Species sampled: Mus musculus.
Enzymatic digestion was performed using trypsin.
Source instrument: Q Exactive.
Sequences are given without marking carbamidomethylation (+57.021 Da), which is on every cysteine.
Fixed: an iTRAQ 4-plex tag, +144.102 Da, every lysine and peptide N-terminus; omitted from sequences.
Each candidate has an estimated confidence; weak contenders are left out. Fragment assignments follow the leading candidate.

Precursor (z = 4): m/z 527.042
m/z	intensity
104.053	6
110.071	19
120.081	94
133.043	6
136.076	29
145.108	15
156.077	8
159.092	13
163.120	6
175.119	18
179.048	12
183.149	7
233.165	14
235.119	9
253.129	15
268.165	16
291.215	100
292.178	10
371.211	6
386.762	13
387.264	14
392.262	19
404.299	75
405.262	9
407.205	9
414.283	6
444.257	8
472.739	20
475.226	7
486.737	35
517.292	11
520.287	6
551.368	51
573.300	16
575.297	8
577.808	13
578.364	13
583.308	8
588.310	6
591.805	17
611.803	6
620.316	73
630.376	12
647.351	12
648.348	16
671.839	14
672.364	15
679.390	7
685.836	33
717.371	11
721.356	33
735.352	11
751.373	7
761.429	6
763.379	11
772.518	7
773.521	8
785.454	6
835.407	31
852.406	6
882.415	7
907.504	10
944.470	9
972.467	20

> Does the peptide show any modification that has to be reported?
The answer is no.

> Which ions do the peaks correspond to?
y1 +K: 291.215
y2 +L: 404.299
y3 +F: 551.368
b1 +F: 292.178
b2 +D: 407.205
b3 +L: 520.287
b6 +SNN: 835.407
b7 +H: 972.467
b7(2+): 486.737
b9(2+) +PL: 591.805
b10(2+) +G: 620.316
b11(2+) +M: 685.836
b10-17(2+): 611.803
a7: 944.470
int HP: 235.119
int PLG: 268.165
Imm-M: 104.053
Imm-H: 110.071
Imm-F: 120.081
cleaved tag: 145.108

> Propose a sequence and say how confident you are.
FDLSNNHPLGMAIFLK (confidence 0.99)

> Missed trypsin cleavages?
It has none.

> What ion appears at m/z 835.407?
mz=835.407; ion=b6; description=the first 6 residues (FDLSNN), charge 1+

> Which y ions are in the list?
y1, y2 and y3.

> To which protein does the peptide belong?
Fatty acid synthase (Fasn, P19096), residues 1765 to 1780.